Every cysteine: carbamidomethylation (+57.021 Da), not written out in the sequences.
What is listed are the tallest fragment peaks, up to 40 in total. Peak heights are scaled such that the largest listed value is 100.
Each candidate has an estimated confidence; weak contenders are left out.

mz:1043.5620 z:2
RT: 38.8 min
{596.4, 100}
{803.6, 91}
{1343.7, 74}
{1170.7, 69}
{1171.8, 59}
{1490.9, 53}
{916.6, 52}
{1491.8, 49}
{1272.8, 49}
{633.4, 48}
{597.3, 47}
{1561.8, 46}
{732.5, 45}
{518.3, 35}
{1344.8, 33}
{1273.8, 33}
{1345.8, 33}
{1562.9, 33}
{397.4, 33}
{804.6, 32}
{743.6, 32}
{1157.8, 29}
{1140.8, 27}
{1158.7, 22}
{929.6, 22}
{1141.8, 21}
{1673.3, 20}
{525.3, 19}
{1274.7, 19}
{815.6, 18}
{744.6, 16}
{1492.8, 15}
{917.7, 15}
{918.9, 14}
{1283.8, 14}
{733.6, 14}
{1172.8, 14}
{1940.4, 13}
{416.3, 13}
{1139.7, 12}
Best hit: [Formyl]-IAALQAFADQLIAVDHYAK (high)
PTMs: formylation on the N-terminus; Formula: C96H148N24O28; Calculated mass: 2085.0895 Da; Bonds covered: 11 of 18; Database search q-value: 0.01; Source protein: Spectrin alpha chain, non-erythrocytic 1 (Sptan1, P16546); Neutral mass: 2085.109 Da
Labelled peaks: b4 at 397.4; y4 at 518.3; b5 at 525.3; b6 at 596.4; b6 isotope at 597.3; y5 at 633.4; y6 at 732.5; y6 isotope at 733.6; b7 at 743.6; b7 isotope at 744.6; y7 at 803.6; y7 isotope at 804.6; y8 at 916.6; y8 isotope at 917.7; b9 at 929.6; y10-H2O at 1139.7; y10-NH3 at 1140.8; y10-NH3 isotope at 1141.8; y10 at 1157.8; y10 isotope at 1158.7; b11 at 1170.7; b11 isotope at 1171.8; y11 at 1272.8; y11 isotope at 1273.8; b12 at 1283.8; y12 at 1343.7; y12 isotope at 1344.8; y13 at 1490.9; y13 isotope at 1491.8; y14 at 1561.8; y14 isotope at 1562.9

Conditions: Material from Mus musculus was analysed. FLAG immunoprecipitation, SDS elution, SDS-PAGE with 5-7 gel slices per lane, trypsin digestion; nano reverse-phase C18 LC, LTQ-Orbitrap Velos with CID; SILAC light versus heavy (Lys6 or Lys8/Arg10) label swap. The protease used was trypsin. The instrument was LTQ Orbitrap Velos, and the fragmentation method was CID. MS2 resolution: low (0.5 m/z tolerance).